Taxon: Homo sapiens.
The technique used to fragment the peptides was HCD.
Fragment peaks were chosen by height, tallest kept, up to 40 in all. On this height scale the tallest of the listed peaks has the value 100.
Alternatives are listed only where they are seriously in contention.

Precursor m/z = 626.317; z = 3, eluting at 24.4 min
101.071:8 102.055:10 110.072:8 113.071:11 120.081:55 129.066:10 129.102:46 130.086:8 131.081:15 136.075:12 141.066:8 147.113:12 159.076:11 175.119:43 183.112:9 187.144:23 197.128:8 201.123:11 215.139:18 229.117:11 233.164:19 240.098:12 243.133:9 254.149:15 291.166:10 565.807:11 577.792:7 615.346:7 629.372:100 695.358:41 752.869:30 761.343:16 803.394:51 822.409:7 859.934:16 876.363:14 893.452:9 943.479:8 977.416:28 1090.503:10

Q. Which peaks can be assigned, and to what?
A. y1 at 175.119, y5 at 629.372, y9++ at 565.807, y10++ at 615.346, y11++ at 695.358, y12++ at 752.869, y13++ at 803.394, y14++ at 859.934, b2 at 159.076, b2-H2O at 141.066, b3-H2O at 254.149, a2 at 131.081, int(TL-CO) at 187.144, int(TL-H2O) at 197.128, int(TL) at 215.139, imm(Q) at 101.071

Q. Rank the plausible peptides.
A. GTLTDC[Carbamidomethyl]VVMRDPQTKR
Estimated probability: 99%

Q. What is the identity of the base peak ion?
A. m/z 629.372 is y5: the last 5 residues (PQTKR), charge 1+.

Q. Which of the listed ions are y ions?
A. y1, y5, y9, y10, y11, y12, y13 and y14.

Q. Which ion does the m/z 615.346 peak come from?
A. At m/z 615.346 the ion is y10++, which denotes the last 10 residues (VVMRDPQTKR), charge 2+.